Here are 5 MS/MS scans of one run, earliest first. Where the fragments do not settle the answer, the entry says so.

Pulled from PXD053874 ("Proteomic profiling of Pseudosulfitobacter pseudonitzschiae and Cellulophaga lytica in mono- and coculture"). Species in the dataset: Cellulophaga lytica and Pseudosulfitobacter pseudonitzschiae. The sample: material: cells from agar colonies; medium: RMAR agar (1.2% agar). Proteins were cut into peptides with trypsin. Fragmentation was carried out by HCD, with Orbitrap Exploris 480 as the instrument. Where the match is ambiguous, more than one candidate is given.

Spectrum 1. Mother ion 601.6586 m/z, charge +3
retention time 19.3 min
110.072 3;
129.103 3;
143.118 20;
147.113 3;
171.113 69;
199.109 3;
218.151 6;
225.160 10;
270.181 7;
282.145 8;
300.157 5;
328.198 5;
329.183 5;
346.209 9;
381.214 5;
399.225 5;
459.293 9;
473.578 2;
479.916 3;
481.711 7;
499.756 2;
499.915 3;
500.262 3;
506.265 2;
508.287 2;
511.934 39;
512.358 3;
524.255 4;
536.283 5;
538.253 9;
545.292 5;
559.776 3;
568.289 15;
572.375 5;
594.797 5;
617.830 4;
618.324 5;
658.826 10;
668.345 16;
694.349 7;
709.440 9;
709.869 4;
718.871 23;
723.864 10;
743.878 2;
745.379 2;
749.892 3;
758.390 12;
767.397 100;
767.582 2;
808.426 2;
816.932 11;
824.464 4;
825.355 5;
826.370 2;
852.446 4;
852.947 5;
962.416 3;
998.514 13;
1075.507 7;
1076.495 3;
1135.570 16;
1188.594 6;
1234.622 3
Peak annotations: 147.113 is y1 | 218.151 is y2 | 346.209 is y3 | 459.293 is y4 | 572.375 is y5 | 709.440 is y6 | 824.464 is y7 | 998.514 is y8 | 499.756 is y8²⁺ | 1135.570 is y9 | 568.289 is y9²⁺ | 617.830 is y10²⁺ | 668.345 is y11²⁺ | 718.871 is y12²⁺ | 767.397 is y13²⁺ | 511.934 is y13³⁺ | 816.932 is y14²⁺ | 852.446 is y15²⁺ | 171.113 is b2 | 270.181 is b3 | 129.103 is y1-H2O | 328.198 is y3-H2O | 329.183 is y3-NH3 | 559.776 is y9-NH3²⁺ | 709.869 is y12-H2O²⁺ | 758.390 is y13-H2O²⁺ | 808.426 is y14-NH3²⁺ | 143.118 is a2 | 199.109 is int. PT | 282.145 is int. PTT-H2O | 300.157 is int. PTT | 399.225 is int. VPTT | 536.283 is int. PTTVH | 110.072 is immonium H | 500.262 is y8²⁺ isotope | 852.947 is y15²⁺ isotope
Match: VAVPTTVHC[+71.0371]DHLIQAK, probability 90%

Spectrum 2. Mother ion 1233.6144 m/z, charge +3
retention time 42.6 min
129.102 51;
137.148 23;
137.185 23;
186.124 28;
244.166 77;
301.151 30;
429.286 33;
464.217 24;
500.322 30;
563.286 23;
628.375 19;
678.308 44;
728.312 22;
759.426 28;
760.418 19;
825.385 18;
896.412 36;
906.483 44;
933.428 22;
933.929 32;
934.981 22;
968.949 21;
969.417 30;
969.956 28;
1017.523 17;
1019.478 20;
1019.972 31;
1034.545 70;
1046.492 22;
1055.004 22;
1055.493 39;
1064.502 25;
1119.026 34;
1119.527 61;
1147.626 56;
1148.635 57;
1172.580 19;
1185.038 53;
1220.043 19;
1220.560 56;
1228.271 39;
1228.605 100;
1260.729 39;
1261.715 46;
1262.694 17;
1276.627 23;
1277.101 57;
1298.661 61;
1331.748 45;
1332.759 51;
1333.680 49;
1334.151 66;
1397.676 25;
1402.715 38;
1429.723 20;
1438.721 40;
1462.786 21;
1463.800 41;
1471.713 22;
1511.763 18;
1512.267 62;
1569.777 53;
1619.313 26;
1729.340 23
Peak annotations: 244.166 is y2 | 429.286 is y4 | 500.322 is y5 | 628.375 is y6 | 759.426 is y7 | 906.483 is y8 | 1034.545 is y9 | 1147.626 is y10 | 1260.729 is y11 | 1331.748 is y12 | 1462.786 is y13 | 186.124 is b2 | 301.151 is b3 | 464.217 is b4 | 563.286 is b5 | 678.308 is b6 | 825.385 is b7 | 896.412 is b8 | 933.428 is b16²⁺ | 968.949 is b17²⁺ | 1019.478 is b18²⁺ | 1055.004 is b19²⁺ | 1119.026 is b20²⁺ | 1220.043 is b22²⁺ | 129.102 is y1-H2O | 1017.523 is y9-NH3 | 1046.492 is b19-NH3²⁺ | 933.929 is b16²⁺ isotope | 1019.972 is b18²⁺ isotope | 1119.527 is b20²⁺ isotope | 1148.635 is y10 isotope | 1332.759 is y12 isotope
Match: GKDYVDFAPDRIAC[+71.0371]QDATAQMALLQFMQAGKPK, probability 90%

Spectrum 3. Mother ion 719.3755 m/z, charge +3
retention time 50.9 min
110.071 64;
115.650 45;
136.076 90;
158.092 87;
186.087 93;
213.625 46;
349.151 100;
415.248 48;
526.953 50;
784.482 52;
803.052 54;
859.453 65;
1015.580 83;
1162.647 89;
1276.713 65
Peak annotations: 1015.580 is y9 | 1162.647 is y10 | 186.087 is b2 | 349.151 is b3 | 158.092 is a2 | 136.076 is immonium Y
Match: NAYATMTQLFGVLNEIKDK, probability 60%

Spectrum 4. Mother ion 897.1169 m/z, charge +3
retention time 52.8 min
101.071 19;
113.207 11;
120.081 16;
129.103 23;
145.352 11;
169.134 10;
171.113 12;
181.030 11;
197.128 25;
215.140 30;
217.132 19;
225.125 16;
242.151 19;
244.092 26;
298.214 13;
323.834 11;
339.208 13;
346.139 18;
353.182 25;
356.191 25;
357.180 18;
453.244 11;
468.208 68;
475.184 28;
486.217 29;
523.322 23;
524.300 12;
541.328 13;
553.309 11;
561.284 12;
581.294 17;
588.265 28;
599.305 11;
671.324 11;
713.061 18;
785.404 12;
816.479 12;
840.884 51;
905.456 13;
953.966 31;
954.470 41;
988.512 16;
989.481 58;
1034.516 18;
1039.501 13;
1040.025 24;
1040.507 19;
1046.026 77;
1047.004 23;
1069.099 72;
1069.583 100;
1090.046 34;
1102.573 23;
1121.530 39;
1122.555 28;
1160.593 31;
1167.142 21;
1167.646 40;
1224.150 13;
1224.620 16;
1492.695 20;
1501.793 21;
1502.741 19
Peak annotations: 905.456 is y8 | 1121.530 is y10 | 1492.695 is y13 | 840.884 is y15²⁺ | 953.966 is y17²⁺ | 989.481 is y18²⁺ | 1046.026 is y19²⁺ | 1102.573 is y20²⁺ | 486.217 is b4 | 599.305 is b5 | 225.125 is b2-H2O | 353.182 is b3-H2O | 468.208 is b4-H2O | 581.294 is b5-H2O | 215.140 is a2 | 298.214 is int. IIA | 101.071 is immonium Q | 954.470 is y17²⁺ isotope
Match: ELQDIIAILGMEELSEEDKMAVGR, probability 90%
Mods: none | Elemental formula: C114H193N29O41S2 | Calculated mass: 2688.3350 Da | Residues whose order the peaks leave open: E1-D4, G10-M11, E12-L14, S15-E16, E17-R24

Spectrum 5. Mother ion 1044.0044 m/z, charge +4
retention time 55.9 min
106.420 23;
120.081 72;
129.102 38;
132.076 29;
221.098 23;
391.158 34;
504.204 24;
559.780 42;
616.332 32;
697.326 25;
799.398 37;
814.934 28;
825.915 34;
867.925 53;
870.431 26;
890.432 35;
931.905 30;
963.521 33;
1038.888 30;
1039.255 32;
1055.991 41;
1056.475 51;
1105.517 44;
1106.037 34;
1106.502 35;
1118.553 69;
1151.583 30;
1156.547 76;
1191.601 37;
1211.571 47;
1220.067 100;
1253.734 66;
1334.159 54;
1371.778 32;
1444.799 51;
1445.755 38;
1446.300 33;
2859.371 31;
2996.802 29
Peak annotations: 931.905 is y16²⁺ | 1055.991 is y18²⁺ | 1105.517 is y19²⁺ | 1220.067 is y22²⁺ | 890.432 is b8 | 1118.553 is b10 | 559.780 is b10²⁺ | 867.925 is b15²⁺ | 129.102 is y1-H2O | 1211.571 is y22-NH3²⁺ | 120.081 is immonium F
Match: FTAERDGILDIFENLGATVFTNAC[+71.0371]GPC[+71.0371]IGQWDRSDAK, probability 60%